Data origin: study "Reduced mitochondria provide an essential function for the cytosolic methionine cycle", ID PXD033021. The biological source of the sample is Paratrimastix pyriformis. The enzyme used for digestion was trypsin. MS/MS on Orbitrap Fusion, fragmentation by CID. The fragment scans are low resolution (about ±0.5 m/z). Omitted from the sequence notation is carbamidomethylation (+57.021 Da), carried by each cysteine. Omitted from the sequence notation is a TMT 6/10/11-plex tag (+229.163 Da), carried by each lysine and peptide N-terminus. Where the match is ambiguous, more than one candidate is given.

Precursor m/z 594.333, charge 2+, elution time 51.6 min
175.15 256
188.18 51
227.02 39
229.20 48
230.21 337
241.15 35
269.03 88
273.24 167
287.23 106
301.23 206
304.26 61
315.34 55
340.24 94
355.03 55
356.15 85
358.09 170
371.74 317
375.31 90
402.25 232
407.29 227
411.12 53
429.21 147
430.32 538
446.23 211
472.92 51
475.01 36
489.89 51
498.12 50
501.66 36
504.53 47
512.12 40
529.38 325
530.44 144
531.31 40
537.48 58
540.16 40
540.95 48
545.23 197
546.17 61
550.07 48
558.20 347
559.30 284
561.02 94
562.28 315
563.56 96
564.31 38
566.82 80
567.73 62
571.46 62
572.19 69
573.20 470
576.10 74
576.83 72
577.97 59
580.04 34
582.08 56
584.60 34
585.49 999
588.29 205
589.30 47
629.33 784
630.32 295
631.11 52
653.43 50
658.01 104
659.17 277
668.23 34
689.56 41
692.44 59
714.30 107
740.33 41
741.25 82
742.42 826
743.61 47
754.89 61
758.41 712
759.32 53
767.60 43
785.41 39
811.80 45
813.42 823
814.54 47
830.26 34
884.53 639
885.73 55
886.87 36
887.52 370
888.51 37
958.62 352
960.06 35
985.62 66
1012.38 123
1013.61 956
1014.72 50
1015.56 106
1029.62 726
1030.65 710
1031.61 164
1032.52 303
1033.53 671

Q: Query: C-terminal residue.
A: The residue is arginine (R).

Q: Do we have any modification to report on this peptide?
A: The answer is no.

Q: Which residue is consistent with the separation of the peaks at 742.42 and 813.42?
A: The peaks are 71.00 apart, matching alanine (A) with residue mass 71.04.

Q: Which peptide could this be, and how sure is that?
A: AEQALAAER (prob. 99%)

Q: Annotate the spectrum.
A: 175.15 y1, 273.24 a1, 301.23 b1, 304.26 y2, 358.09 y3-NH3, 375.31 y3, 402.25 a2, 429.21 y4-NH3, 430.32 b2, 446.23 y4, 558.20 b3, 559.30 y5, 585.49 parent-H2O^2, 629.33 b4, 630.32 y6, 740.33 y7-H2O, 742.42 b5, 743.61 b5 iso1, 758.41 y7, 759.32 y7 iso1, 813.42 b6, 814.54 b6 iso1, 884.53 b7, 887.52 y8, 888.51 y8 iso1, 1013.61 b8, 1014.72 b8 iso1